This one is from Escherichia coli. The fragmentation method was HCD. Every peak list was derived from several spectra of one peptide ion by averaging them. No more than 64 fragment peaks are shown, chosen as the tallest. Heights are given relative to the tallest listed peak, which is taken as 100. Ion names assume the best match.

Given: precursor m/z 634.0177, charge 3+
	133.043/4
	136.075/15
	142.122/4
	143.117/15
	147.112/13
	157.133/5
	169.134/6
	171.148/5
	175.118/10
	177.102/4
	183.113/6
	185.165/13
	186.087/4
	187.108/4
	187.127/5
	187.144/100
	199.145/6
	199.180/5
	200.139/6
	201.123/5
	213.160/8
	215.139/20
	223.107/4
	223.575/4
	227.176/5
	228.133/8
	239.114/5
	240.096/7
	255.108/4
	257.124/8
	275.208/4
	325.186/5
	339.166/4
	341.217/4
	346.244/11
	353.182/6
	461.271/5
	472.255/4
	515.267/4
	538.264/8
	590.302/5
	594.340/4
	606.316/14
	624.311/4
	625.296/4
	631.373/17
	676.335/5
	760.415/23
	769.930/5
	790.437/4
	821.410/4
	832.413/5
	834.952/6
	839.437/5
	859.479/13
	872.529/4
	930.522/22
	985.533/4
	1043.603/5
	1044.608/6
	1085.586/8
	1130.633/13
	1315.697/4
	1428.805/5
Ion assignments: 147.112 (y(1) +K) | 275.208 (y(2) +K) | 346.244 (y(3) +A) | 461.271 (y(4) +D) | 631.373 (y(6) +GL) | 760.415 (y(7) +E) | 859.479 (y(8) +V) | 930.522 (y(9) +A) | 1043.603 (y(10) +I) | 1130.633 (y(11) +S) | 215.139 (b(2) +TL) | 834.952 (y(16)-17^2) | 325.186 (b(3)-18) | 187.144 (a(2)) | 183.113 (int SI-18) | 200.139 (int AK) | 201.123 (int SI) | 257.124 (int QQ) | 1044.608 (y(10) isotope)
Top candidate: TLQQLN[Deamidated]ASIAVEGLDAKK
P(correct): 95%
Alternative assignments: none close
Modifications: deamidation on N6; Chemical formula: C82H142N22O29; Theoretical neutral mass: 1899.0313 Da; Bonds covered: 11 of 17; From protein: Glycine betaine-binding protein YehZ (yehZ, P33362); Residues: 275-292; Species: Escherichia coli; Order not fixed by the main ion series: T1-L2, Q3-A7, G13-L14